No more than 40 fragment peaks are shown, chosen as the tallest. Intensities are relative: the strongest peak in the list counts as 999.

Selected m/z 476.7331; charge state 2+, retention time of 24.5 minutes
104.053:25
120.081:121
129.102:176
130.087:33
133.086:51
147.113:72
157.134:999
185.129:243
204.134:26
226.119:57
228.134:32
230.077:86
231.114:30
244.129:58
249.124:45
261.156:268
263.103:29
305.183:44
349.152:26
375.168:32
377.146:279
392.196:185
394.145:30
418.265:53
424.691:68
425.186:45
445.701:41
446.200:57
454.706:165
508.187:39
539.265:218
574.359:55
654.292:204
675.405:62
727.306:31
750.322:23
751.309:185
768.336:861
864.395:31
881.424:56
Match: ALNDFMNK
How sure: 0.99
Chemical formula: C41H65N11O13S | Calculated mass: 951.4484 Da | Error: +3.4 ppm | Share of listed intensity explained: 83% | Residues the ladder does not order: none
Explained peaks: 147.113 y1; 261.156 y2; 392.196 y3; 539.265 y4; 654.292 y5; 768.336 y6; 881.424 y7; 185.129 b2; 129.102 y1-H2O; 130.087 y1-NH3; 244.129 y2-NH3; 375.168 y3-NH3; 750.322 y6-H2O; 751.309 y6-NH3; 864.395 y7-NH3; 157.134 a2; 228.134 int LN; 230.077 int ND; 263.103 int DF; 377.146 int NDF; 394.145 int DFM; 508.187 int NDFM; 104.053 imm M; 120.081 imm F

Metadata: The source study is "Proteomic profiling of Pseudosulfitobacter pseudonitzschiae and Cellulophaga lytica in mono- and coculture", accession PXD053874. Species listed for the study: Cellulophaga lytica and Pseudosulfitobacter pseudonitzschiae. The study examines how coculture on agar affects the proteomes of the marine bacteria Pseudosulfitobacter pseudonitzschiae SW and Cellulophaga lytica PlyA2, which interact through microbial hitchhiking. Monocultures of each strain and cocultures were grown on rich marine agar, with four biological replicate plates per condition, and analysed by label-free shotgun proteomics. Recorded for this sample: material: cells from agar colonies; medium: RMAR agar (1.2% agar). The proteins had been digested by trypsin. Precursors were fragmented using HCD; instrument: Orbitrap Exploris 480.